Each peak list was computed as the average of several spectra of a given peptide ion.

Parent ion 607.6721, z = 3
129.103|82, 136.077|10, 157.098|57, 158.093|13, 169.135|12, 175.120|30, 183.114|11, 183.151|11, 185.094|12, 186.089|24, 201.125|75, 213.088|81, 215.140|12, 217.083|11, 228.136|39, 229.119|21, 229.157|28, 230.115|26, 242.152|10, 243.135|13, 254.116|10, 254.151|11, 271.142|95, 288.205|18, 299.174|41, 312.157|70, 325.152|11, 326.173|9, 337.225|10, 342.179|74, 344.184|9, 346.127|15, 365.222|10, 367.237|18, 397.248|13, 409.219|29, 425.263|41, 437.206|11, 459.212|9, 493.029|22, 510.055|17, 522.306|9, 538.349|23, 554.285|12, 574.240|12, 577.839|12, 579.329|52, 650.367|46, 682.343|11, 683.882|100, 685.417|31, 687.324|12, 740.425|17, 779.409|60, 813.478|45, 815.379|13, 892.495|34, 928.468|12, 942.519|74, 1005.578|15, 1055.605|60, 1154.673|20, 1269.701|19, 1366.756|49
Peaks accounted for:
129.10 → a1
157.10 → b1
158.09 → y1-NH3
175.12 → y1
185.09 → internal-PD-CO
186.09 → internal-NA
213.09 → internal-PD
215.14 → internal-LE-CO
243.14 → internal-LE
254.12 → b2-NH3
271.14 → b2
288.21 → y2
299.17 → internal-NAL
312.16 → internal-PDV
325.15 → b3-NH3
326.17 → internal-LPD
342.18 → b3
425.26 → y3
538.35 → y4
554.29 → internal-PDVLE
577.84 → y9^2
682.34 → internal-PDVLEQ
683.88 → y11^2
685.42 → y5
740.43 → y12^2
813.48 → y6
942.52 → y7
1055.61 → y8
1154.67 → y9
1269.70 → y10
1366.76 → y11
Potential peptides:
- (+43.01)-LNALPDVLEQFIHLR	99%
Mods: carbamylation on the N-terminus
Monoisotopic mass: 1819.9945 Da
Backbone bonds with an ion: 14 of 14
Residues whose order the peaks leave open: none

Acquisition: Sample origin: Escherichia coli. Fragmentation was done with HCD.